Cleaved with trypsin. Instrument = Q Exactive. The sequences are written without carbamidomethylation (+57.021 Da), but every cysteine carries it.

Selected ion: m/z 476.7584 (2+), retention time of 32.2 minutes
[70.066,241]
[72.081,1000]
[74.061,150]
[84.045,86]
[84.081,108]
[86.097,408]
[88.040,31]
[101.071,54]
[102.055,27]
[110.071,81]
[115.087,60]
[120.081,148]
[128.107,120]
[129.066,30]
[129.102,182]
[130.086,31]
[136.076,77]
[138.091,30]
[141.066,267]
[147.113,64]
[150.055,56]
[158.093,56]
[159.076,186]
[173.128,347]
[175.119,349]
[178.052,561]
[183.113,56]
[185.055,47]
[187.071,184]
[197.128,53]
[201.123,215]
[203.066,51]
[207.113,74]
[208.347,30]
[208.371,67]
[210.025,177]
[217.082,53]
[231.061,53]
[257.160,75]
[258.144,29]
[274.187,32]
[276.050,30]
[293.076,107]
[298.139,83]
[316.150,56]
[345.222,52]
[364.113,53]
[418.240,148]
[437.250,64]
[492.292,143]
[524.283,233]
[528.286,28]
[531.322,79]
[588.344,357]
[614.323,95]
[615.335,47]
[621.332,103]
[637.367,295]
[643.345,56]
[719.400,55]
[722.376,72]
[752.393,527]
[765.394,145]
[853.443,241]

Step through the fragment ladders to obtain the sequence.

The precursor at m/z 476.7584, charge 2+, has a neutral mass of 951.502 Da.

Take water plus a proton (19.018) as the start and read the y series from the C-terminus:
y1 175.119: +156.101 = R
y2 274.187: +99.068 = V
y3 437.250: +163.063 = Y
y4 524.283: +87.033 = S
y5 637.367: +113.084 = L/I
y6 752.393: +115.026 = D
y7 853.443: +101.050 = T
End of the y ladder to MH+: 99.07 = V

b series, N-terminal end first, starting from the mass of a proton (1.007):
b2 201.123: +200.116 = tentatively L/I + S, or T + V, order unknown
b3 316.150: +115.027 = D

The sequence assigned to this spectrum is VTDLSYVR, and its computed mass is 951.503 Da. Note that the steps do not separate L from I.

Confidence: near certain, 99%
Interpreted peaks:
- immonium V, 72.08
- immonium T, 74.06
- immonium L/I, 86.10
- immonium D, 88.04
- immonium Y, 136.08
- y1-NH3, 158.09
- a2, 173.13
- y1, 175.12
- b2-H2O, 183.11
- b2, 201.12
- TD internal, 217.08
- y2-NH3, 257.16
- y2, 274.19
- b3-H2O, 298.14
- b3, 316.15
- y3, 437.25
- y4, 524.28
- y5, 637.37
- y6, 752.39
- y7, 853.44